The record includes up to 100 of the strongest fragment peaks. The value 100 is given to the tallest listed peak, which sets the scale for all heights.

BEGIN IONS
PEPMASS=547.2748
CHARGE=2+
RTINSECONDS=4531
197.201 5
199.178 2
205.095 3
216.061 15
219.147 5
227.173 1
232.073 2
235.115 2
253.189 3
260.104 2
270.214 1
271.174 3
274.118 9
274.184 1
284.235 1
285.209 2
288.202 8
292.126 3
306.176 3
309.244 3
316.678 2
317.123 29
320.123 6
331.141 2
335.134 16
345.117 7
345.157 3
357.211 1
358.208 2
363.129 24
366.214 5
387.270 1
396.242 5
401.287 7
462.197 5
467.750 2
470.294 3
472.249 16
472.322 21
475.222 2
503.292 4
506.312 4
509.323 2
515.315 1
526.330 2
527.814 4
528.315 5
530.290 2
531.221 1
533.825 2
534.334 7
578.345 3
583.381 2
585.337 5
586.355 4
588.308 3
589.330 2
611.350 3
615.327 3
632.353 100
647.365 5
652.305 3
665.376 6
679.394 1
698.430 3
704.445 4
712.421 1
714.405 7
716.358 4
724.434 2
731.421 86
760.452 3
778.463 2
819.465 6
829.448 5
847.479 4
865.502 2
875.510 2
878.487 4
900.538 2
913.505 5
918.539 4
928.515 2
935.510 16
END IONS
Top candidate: (+43.01)-DGFVC(+57.02)ALLR
Estimated probability: 99%
Mods: carbamylation on the N-terminus and carbamidomethylation on C5
Monoisotopic mass: 1092.5386 Da
Matched intensity: 59%
Source protein: Protein THEM6 (THEM6, Q8WUY1)
Location: 142-150
Neutral mass: 1092.535 Da
Residues the ladder does not order: L8-R9
Labelled peaks:
199.178 → int. LL-CO
205.095 → int. GF
216.061 → b2
227.173 → int. LL
232.073 → int. C(+57.02)A
260.104 → int. VC(+57.02)
271.174 → y2-NH3
288.202 → y2
316.678 → y5++
331.141 → int. VC(+57.02)A
335.134 → a3
345.117 → b3-H2O
345.157 → int. C(+57.02)AL
363.129 → b3
366.214 → y6++
401.287 → y3
462.197 → b4
472.322 → y4
615.327 → y5-NH3
632.353 → y5
731.421 → y6
878.487 → y7
935.510 → y8

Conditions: The origin of the sample is Homo sapiens. Experimental condition: strain: BT-474; material: cultured breast cancer cells; extract: full proteome, hydrophilic strong anion exchange fractionation; fraction: 6. The peptides come from proteins digested with trypsin. Peptides were fragmented with HCD.